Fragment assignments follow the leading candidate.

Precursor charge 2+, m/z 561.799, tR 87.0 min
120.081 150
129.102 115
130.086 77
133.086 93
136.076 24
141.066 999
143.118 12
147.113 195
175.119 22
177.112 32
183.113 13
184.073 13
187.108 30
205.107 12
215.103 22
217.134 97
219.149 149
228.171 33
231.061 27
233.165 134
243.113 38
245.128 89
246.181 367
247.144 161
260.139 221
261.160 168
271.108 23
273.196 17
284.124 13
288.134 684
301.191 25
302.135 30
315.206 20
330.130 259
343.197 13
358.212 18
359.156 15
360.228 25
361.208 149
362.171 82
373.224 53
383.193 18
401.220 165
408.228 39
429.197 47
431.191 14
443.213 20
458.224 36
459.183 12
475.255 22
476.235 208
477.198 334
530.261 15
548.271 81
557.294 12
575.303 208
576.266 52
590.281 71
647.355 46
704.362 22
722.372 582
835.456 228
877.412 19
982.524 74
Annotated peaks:
147.113	y1 +K
246.181	y2 +V
361.208	y3 +D
476.235	y4 +D
575.303	y5 +V
722.372	y6 +F
835.456	y7 +I
982.524	y8 +F
141.066	b1 +(+43.01)-P
288.134	b2 +F
401.220	b3 +I
647.355	b5 +FV
877.412	b7 +DD
129.102	y1-H2O
130.086	y1-NH3
228.171	y2-H2O
343.197	y3-H2O
458.224	y4-H2O
557.294	y5-H2O
704.362	y6-H2O
260.139	a2
373.224	a3
187.108	internal-VD-CO
215.103	internal-VD
219.149	internal-FV-CO
231.061	internal-DD
233.165	internal-FI-CO
247.144	internal-FV
261.160	internal-FI
330.130	internal-VDD
360.228	internal-IFV
362.171	internal-FVD
408.228	internal-FIF
429.197	internal-VDDV
475.255	internal-IFVD
477.198	internal-FVDD
120.081	imm(F)
Peptide candidates:
#1 (+43.01)-PFIFVDDVK (prob. 0.99)
Chemical formula: C54H79N11O15 | Measured neutral mass: 1121.583 Da | Order taken from the database: none

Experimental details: Derived from Homo sapiens. Conditions of this sample: clinical group: histologically normal; time: fetal; material: brain; extract: basic reversed-phase peptide fractionation; method: basic reversed-phase fractionation, LTQ Orbitrap Elite; fraction: 18. Proteolytic enzyme: trypsin. Frag. method: HCD.